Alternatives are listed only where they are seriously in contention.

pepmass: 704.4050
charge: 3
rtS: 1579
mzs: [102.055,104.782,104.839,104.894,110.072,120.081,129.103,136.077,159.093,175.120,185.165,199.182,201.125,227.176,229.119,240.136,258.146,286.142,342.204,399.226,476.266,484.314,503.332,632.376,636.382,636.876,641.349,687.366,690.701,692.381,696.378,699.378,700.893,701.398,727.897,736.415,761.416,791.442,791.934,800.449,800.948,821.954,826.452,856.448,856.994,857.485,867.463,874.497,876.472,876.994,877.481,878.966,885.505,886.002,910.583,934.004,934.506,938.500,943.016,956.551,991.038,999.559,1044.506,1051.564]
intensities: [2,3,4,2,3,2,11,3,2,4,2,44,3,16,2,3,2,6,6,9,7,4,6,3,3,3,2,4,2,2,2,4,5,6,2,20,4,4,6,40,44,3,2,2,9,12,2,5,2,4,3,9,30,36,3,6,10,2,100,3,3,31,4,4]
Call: ILDGIQAERLQLEELRSK
Chance of being right: 99%
Theoretical neutral mass: 2110.1746 Da
Intensity explained: 83%
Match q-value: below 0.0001
Taxon: Acididesulfobacillus acetoxydans
Precursor neutral mass: 2110.193 Da
Order not fixed by the main ion series: R9-Q11, L15-K18
Peaks accounted for:
102.06: imm. E
129.10: y1-H2O
199.18: a2
201.13: internal LD-CO
227.18: b2
229.12: internal LD
286.14: internal LDG
342.20: b3
399.23: b4
503.33: y4
632.38: y5
636.38: y10++
692.38: y11-NH3++
700.89: y11++
701.40: y11++ isotope
727.90: y12-NH3++
736.42: y12++
761.42: y6
791.44: y13-H2O++
791.93: y13-NH3++
800.45: y13++
800.95: y13++ isotope
856.99: y14++
857.49: y7-NH3
874.50: y7
876.99: y15-NH3++
885.51: y15++
886.00: y15++ isotope
934.00: y16-H2O++
934.51: y16-NH3++
943.02: y16++
991.04: y17-NH3++
999.56: y17++

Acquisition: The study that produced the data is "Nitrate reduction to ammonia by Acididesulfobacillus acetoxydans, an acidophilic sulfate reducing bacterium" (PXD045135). organism=Acididesulfobacillus acetoxydans. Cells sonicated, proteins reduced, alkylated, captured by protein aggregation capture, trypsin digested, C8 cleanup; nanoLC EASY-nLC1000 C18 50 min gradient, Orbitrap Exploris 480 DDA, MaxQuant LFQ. Experimental condition: strain: DSM 29876; material: cells; medium: anoxic basal medium with glycerol and yeast extract; time: mid-exponential phase; treatment: nitrate as electron acceptor (20 mM nitrate). Cleavage enzyme: trypsin. Instrument = Orbitrap Exploris 480; fragmentation = HCD.